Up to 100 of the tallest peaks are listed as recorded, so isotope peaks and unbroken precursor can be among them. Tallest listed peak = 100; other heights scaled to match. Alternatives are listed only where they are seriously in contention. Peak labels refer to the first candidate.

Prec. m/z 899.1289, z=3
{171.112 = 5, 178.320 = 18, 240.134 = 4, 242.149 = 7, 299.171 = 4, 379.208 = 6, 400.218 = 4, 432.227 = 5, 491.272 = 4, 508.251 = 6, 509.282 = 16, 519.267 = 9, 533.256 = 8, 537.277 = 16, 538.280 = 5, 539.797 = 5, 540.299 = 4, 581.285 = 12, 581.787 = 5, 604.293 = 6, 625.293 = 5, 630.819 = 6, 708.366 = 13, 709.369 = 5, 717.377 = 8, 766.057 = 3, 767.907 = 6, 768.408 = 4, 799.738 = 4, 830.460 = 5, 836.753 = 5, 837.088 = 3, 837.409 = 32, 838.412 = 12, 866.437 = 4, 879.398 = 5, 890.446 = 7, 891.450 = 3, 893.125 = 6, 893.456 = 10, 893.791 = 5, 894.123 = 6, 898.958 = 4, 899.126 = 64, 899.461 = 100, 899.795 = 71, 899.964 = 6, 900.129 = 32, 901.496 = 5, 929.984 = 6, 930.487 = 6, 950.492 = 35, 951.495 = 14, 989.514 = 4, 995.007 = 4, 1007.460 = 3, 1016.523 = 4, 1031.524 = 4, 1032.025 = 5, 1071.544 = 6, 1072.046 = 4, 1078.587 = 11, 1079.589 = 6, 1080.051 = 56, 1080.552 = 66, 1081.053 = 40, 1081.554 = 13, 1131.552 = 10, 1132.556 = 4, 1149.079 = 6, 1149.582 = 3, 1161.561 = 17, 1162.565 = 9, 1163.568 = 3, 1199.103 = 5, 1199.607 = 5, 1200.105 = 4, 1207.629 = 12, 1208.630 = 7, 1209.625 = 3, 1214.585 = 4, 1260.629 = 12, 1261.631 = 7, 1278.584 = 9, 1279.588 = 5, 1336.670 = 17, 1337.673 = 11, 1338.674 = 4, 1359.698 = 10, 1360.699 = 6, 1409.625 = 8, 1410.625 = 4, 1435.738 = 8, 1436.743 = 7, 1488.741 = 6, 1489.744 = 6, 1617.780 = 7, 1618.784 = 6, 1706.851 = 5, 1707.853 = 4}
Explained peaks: p+++ M+1 = 899.461 | p+++ M+2 = 899.795 | y20++ M+1 = 1080.552 | p+++ = 899.126 | y20++ = 1080.051 | y20++ M+2 = 1081.053 | y8+ = 950.492 | p+++ M+3 = 900.129 | y7+ = 837.409 | b12+ = 1161.561 | y11+ = 1336.670 | b5+ = 537.277 | a5+ = 509.282 | y8+ M+1 = 951.495 | y6+ = 708.366 | y20++ M+3 = 1081.554 | y10+ = 1207.629 | b13+ = 1260.629 | b12++ = 581.285 | y7+ M+1 = 838.412 | y9+ = 1078.587 | y11+ M+1 = 1337.673 | p-H2O+++ M+1 = 893.456 | b14+ = 1359.698 | b12+ M+1 = 1162.565 | b5-H2O+ = 519.267 | y12+ = 1435.738 | b9+ = 890.446 | b16+ = 1617.780 | y10+ M+1 = 1208.630 | y12+ M+1 = 1436.743 | b13+ M+1 = 1261.631 | b16+ M+1 = 1618.784 | b15+ = 1488.741 | y3+ = 379.208 | y20-NH3++ = 1071.544 | p-H2O+++ = 893.125 | p-H2O+++ M+3 = 894.123 | b15+ M+1 = 1489.744 | b18++ = 929.984 | y13++ = 767.907 | b13++ = 630.819 | y9+ M+1 = 1079.589 | y4+ = 508.251 | b14+ M+1 = 1360.699 | b18++ M+1 = 930.487 | b12++ M+1 = 581.787 | y15+ = 1706.851 | y19++ M+1 = 1032.025 | b5+ M+1 = 538.280 | b2+ = 171.112 | y9++ = 539.797 | y22++ M+1 = 1199.607 | y22++ = 1199.103 | y6+ M+1 = 709.369 | p-H2O+++ M+2 = 893.791 | y13++ M+1 = 768.408 | b3+ = 299.171 | y22+++ = 799.738 | y19++ = 1031.524 | y15+ M+1 = 1707.853 | y11+ M+2 = 1338.674 | y22++ M+2 = 1200.105 | b4+ = 400.218 | y20-NH3++ M+1 = 1072.046 | y9++ M+1 = 540.299 | b10+ = 989.514 | y10+ M+2 = 1209.625 | b12+ M+2 = 1163.568 | b9+ M+1 = 891.450
Call: VAQTHPGAQVGDVVEEKIESIEFGR (99%)
Modifications: none
Calculated monoisotopic mass: 2694.3613 Da
Precursor error: +1.3 ppm
Explained intensity: 85%
Cleavages seen: 17 of 24
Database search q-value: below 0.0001
Precursor neutral mass: 2694.365 Da

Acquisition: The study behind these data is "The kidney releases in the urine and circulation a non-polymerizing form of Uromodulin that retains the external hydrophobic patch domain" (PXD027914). Digestion: trypsin. Which fragmentation method? HCD.